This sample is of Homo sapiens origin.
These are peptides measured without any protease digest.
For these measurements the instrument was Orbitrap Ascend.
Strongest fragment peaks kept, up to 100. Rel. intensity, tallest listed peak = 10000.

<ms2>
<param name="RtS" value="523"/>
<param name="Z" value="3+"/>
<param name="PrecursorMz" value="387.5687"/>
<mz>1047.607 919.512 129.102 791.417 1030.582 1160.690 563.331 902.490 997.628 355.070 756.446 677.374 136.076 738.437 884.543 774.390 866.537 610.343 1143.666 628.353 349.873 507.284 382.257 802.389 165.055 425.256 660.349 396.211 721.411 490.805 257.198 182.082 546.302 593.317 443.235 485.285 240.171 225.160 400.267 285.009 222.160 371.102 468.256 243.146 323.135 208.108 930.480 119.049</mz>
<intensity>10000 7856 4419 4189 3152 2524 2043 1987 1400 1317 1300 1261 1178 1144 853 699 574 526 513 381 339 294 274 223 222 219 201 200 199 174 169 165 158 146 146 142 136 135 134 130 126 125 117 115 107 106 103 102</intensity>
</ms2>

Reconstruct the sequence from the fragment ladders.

With m/z 387.5687 and charge 3+, the precursor has a neutral mass of 1159.684 Da.

We read the y series from the C-terminus, starting from water plus a proton (19.018):
y1 182.082: +163.064 = Y
y(n) 563.331: +381.249 = a gap that this step does not resolve
y(n) 677.374: +114.043 = N
y(n) 791.417: +114.043 = N
y(n) 919.512: +128.095 = K
y(n) 1047.607: +128.095 = K
Delta mass, final y ion to intact peptide (MH+): 113.08 = L/I

Together the steps give LKKNN<381.249>Y, with each open stretch written as its mass. L is written for L/I.

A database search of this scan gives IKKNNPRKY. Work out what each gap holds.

381.249 Da is PRK, whose residues add up to 381.249.
Whole peptide: calculated 1159.683 Da, measured 1159.684.

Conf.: very high, 99%
Fragment assignments: {"136.08": "imm(Y)", "182.08": "y_1", "225.16": "b_2-NH3", "243.15": "internal KN", "257.20": "internal KK", "349.87": "y_8^3", "382.26": "internal PRK", "396.21": "y_6^2", "485.29": "internal KKNN", "546.30": "y_4-NH3", "563.33": "y_4", "660.35": "y_5-NH3", "677.37": "y_5", "774.39": "y_6-NH3", "791.42": "y_6", "902.49": "y_7-NH3", "919.51": "y_7", "1030.58": "y_8-NH3", "1047.61": "y_8", "1160.69": "precursor"}